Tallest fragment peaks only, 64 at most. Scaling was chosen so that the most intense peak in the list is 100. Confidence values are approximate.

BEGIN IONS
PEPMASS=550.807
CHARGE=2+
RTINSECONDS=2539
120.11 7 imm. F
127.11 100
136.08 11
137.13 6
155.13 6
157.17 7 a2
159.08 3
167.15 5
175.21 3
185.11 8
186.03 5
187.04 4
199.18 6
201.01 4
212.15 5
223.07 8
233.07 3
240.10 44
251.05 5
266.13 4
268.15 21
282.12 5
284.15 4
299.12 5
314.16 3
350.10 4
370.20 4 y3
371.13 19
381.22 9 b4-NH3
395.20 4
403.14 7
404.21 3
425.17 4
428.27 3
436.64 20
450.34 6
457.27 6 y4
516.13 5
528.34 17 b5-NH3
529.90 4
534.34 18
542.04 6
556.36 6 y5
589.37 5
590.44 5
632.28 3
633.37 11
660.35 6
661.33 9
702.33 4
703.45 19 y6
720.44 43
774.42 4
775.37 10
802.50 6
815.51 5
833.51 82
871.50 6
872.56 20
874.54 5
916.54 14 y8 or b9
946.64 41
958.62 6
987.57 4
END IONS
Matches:
#1 AINVFVSANR[Label:13C(6)15N(4)] (90%)
Modifications: a heavy SILAC label on R10 | Bonds covered: 4 of 9 | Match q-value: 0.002 | Protein: Programmed cell death protein 10 (PDCD10, Q9BUL8) | Residues the ladder does not order: A1-V4, A8-R10

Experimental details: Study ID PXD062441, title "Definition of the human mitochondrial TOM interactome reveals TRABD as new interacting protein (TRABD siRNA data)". Sample source (organism): Homo sapiens. Protein digestion was performed with trypsin. For these measurements the instrument was Orbitrap Ascend and fragmentation was done by HCD. MS2 resolution: low (0.5 m/z tolerance).